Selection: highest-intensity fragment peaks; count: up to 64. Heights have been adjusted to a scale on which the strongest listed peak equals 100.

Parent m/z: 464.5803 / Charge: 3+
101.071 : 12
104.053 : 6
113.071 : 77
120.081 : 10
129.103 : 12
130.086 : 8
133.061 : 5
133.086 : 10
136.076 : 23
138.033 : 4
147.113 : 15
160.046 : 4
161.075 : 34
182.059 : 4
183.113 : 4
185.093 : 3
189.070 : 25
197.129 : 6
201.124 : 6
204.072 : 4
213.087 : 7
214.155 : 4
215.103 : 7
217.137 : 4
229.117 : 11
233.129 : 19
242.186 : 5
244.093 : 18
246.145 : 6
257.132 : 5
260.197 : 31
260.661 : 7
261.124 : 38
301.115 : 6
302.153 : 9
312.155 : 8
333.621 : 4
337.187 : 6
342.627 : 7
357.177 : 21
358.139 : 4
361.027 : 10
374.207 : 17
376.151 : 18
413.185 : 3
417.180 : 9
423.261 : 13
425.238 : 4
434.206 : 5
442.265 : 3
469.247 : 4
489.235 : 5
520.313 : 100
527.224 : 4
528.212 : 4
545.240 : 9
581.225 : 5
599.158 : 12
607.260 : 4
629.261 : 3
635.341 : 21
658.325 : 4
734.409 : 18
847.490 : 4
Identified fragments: y1 = 147.113; y2 = 260.197; y3 = 423.261; y4 = 520.313; y4 2+ = 260.661; y5 = 635.341; y6 = 734.409; y7 = 847.490; b2 = 189.070; b3 = 302.153; b4 = 417.180; b5 = 545.240; b6 = 658.325; y1-H2O = 129.103; y1-NH3 = 130.086; y2-H2O = 242.186; b5-H2O = 527.224; b5-NH3 = 528.212; a2 = 161.075; DP-CO internal = 185.093; LD-CO internal = 201.124; DP internal = 213.087; VD internal = 215.103; LD internal = 229.117; PY-CO internal = 233.129; DQ internal = 244.093; PY internal = 261.124; VDP internal = 312.155; LDQ internal = 357.177; PYL internal = 374.207; DPY internal = 376.151; IVDP internal = 425.238; DPYL internal = 489.235; immonium Q = 101.071; immonium M = 104.053; immonium Y = 136.076
Assignment: GMLDQIVDPYLK
ID confidence: 0.99
Alternative assignments: none found
Mods: none | Formula: C63H102N14O19S | Calculated mass: 1390.7166 Da | Explained intensity: 71% | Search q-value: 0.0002 | Residues whose order the peaks leave open: G1-M2

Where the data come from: Proteins were cut into peptides with trypsin. Run on Q Exactive HF, fragmented with HCD.